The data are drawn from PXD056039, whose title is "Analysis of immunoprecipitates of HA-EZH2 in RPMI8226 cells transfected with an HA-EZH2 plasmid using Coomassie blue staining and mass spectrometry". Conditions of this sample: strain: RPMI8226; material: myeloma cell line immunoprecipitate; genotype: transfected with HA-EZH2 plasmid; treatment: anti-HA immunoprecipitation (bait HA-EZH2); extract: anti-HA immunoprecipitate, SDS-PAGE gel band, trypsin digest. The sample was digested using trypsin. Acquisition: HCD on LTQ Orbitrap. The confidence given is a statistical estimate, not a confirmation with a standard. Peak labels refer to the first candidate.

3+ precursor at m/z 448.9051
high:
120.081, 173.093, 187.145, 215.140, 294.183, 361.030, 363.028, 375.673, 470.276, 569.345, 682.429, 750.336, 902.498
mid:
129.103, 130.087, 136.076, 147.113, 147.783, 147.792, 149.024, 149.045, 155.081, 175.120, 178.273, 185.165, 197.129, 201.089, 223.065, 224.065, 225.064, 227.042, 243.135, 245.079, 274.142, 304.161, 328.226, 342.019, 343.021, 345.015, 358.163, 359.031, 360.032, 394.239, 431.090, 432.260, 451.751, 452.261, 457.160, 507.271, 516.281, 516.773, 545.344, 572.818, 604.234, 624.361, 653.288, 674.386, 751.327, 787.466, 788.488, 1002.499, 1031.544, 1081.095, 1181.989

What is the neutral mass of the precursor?
By the relation M = (m/z − 1.00728) × 3, M is 1343.693 Da.

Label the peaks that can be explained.
175.120 y1, 304.161 y2, 432.260 y3, 545.344 y4, 674.386 y5, 787.466 y6, 394.239 y6(2+), 902.498 y7, 451.751 y7(2+), 1031.544 y8, 516.281 y8(2+), 572.818 y9(2+), 201.089 b2, 507.271 y8-H2O(2+), 173.093 a2

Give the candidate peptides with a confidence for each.
AEIEDLELKER - high, 99%
Further peaks fit a co-eluting peptide: TLLVPTPR [z=2] - 215.140 b2, 328.226 b3, 470.276 y4, 569.345 y5, 682.429 y6